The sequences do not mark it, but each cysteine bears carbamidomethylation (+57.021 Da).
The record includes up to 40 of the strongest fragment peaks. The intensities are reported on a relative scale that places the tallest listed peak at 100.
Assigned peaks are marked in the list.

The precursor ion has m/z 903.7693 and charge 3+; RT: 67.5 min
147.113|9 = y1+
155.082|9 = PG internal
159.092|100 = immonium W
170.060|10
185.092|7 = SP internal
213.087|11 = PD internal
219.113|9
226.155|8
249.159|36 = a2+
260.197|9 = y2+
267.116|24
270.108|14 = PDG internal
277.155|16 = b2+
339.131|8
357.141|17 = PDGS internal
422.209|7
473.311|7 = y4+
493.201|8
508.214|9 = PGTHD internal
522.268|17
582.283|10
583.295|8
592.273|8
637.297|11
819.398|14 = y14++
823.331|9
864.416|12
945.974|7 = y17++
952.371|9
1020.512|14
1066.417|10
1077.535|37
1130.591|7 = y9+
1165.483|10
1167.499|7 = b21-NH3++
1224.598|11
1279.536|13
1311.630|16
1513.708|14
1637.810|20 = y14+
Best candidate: IYWPDGSPGVPGTHDWEENVNVLK, 0.90
Error: -0.4 ppm
Share of listed intensity explained: 52%
Backbone bonds with an ion: 7 of 23
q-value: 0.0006
Protein match: Fungistatic metabolite (MMYC01_207431, A0A175VW48)
Protein positions: 689-712
Further peaks fit a co-eluting peptide: MYSDSFGGVNIDEFAR, 2+, precursor 904.40. Ions: y4+ 522.268, y5+ 637.297, y9+ 1020.512, y10+ 1077.535, y11+ 1224.598, y12+ 1311.630

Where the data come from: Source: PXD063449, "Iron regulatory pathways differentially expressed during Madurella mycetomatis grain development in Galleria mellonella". The analysed material came from Madurella mycetomatis. Madurella mycetomatis grain formation was studied in a Galleria mellonella larval infection model by transcriptomics. Conditions of this sample: strain: MM55; material: mycelia; treatment: iron limitation; time: 7 days; medium: iron-deplete yeast nitrogen base with glucose and glutamine, pH 6.5; extract: SDS lysate, FASP tryptic digest. The proteins underwent trypsin digestion. These are HCD spectra acquired on Q Exactive.